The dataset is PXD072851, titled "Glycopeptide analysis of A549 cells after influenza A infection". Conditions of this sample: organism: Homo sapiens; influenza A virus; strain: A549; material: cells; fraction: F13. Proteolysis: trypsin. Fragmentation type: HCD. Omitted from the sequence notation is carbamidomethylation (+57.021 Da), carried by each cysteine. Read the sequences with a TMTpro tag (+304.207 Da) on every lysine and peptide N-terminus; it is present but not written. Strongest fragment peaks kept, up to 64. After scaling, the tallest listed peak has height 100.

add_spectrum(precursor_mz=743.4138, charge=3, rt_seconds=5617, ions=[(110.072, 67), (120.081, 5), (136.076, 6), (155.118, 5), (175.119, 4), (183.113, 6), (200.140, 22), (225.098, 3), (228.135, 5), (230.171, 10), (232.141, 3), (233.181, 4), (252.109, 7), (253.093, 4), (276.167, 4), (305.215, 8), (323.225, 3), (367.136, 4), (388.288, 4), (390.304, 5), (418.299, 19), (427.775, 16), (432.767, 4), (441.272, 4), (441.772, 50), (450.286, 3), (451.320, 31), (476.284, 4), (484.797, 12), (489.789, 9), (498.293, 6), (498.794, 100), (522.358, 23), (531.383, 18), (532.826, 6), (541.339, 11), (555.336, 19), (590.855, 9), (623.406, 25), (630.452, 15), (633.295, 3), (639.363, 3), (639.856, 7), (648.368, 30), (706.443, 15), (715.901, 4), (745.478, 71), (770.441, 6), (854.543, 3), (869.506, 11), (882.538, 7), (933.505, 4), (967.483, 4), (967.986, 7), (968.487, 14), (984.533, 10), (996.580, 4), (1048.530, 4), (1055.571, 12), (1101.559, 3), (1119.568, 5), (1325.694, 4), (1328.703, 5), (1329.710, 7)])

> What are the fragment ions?
451.320 [y1 +K] | 522.358 [y2 +A] | 623.406 [y3 +T] | 770.441 [y4 +M[+15.9949]] | 933.505 [y5 +Y] | 1048.530 [y6 +D] | 1119.568 [y7 +A] | 418.299 [b1 +L] | 531.383 [b2 +I] | 630.452 [b3 +V] | 745.478 [b4 +D] | 882.538 [b5 +H] | 441.772 [b5++] | 996.580 [b6 +N] | 498.794 [b6++] | 555.336 [b7++ +I] | 590.855 [b8++ +A] | 648.368 [b9++ +D] | 706.443 [y4-CH4SO] | 869.506 [y5-CH4SO] | 984.533 [y6-CH4SO] | 1055.571 [y7-CH4SO] | 1101.559 [y7-H2O] | 432.767 [b5-H2O++] | 489.789 [b6-H2O++] | 639.363 [b9-H2O++] | 639.856 [b9-NH3++] | 390.304 [a1] | 854.543 [a5] | 200.140 [internal NI-CO] | 225.098 [internal DH-CO] | 228.135 [internal NI] | 252.109 [internal HN] | 253.093 [internal DH] | 367.136 [internal DHN] | 110.072 [imm H] | 136.076 [imm Y] | 305.215 [whole tag]

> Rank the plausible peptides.
* LIVDHNIADYM[+15.9949]TAK [almost certain, 99%]

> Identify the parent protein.
Pre-mRNA-processing-splicing factor 8 (PRPF8, Q6P2Q9, Homo sapiens), residues 999 to 1012.